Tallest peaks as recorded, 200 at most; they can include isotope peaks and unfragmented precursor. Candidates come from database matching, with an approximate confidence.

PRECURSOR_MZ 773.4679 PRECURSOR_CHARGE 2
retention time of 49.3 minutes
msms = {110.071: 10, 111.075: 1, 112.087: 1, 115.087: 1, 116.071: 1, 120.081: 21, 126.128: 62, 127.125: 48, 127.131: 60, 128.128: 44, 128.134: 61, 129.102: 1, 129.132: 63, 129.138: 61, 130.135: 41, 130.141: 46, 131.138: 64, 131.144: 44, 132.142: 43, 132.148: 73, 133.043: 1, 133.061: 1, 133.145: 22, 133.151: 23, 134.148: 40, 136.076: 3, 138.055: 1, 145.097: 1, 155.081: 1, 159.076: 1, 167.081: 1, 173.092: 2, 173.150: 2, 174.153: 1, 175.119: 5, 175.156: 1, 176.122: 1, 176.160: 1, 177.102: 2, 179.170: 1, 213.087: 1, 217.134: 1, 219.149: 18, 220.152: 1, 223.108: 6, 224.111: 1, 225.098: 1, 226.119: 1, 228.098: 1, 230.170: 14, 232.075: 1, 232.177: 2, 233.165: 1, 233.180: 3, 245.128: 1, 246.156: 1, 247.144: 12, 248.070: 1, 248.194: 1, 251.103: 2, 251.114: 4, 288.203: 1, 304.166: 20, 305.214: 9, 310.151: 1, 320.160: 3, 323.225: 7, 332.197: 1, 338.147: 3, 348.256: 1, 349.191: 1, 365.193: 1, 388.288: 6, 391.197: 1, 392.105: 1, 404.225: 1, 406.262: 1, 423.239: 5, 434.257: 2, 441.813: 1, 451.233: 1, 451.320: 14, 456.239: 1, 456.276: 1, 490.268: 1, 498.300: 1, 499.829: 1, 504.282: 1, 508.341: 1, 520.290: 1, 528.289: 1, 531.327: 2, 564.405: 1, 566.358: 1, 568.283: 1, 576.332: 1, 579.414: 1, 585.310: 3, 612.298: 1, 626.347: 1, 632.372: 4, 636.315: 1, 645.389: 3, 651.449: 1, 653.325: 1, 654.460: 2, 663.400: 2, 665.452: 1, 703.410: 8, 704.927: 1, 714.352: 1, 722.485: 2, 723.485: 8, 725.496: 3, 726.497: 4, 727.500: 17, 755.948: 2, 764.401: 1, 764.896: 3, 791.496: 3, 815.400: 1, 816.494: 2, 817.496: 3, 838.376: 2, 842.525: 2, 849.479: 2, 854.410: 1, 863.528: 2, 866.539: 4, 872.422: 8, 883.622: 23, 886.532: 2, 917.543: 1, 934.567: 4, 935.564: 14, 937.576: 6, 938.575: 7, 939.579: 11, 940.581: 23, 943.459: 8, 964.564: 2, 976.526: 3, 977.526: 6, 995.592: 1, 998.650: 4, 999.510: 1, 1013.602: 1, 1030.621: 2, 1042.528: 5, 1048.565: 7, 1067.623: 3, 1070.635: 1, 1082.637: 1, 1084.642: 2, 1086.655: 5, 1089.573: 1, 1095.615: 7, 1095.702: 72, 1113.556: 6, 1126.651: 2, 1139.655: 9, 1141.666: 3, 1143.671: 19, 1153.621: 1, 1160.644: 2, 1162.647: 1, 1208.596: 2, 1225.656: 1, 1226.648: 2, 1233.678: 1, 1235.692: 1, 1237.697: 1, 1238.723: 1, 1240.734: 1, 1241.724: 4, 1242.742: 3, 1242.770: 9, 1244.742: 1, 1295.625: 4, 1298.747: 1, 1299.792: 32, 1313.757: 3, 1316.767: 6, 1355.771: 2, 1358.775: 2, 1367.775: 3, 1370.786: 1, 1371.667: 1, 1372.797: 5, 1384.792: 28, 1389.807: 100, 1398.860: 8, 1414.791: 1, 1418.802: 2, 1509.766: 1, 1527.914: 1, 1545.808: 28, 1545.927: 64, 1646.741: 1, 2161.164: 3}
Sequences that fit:
- FVGFPDK[TMTpro]K[TMTpro]: near certain
Elemental formula: C62[13C]14H118N12[15N]4O17
Share of listed intensity explained: 66%
Bond coverage: 7 of 7
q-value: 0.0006
Source protein: Hyaluronan and proteoglycan link protein 1 (Hapln1, P03994)
Position in protein: 334-341
Protein's organism: Rattus norvegicus
Neutral mass: 1544.921 Da
Ion assignments: 120.081 imm. F, 126.128 tag reporter, 127.125 tag reporter, 127.131 tag reporter, 128.128 tag reporter, 128.134 tag reporter, 129.132 tag reporter, 129.138 tag reporter, 130.135 tag reporter, 130.141 tag reporter, 131.138 tag reporter, 131.144 tag reporter, 132.142 tag reporter, 132.148 tag reporter, 133.145 tag reporter, 133.151 tag reporter, 134.148 tag reporter, 219.149 a2, 220.152 a2 iso1, 247.144 b2, 304.166 b3, 305.214 tag ion, 423.239 a4, 451.233 b4, 451.320 y1, 645.389 int PDK[TMTpro], 883.622 y2, 998.650 y3, 1067.623 a7, 1095.615 b7, 1095.702 y4, 1242.770 y5, 1299.792 y6, 1398.860 y7, 1545.927 precursor

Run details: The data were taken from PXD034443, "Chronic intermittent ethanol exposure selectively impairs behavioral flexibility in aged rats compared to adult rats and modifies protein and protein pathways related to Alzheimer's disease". The sample originates from Rattus norvegicus. Recorded for this sample: material: hippocampus; time: young adult (8 weeks old at start); tmt mix: ethanol gavage and water gavage rats; fraction: 14. Protein digestion was performed with trypsin. Spectra from Q Exactive HF.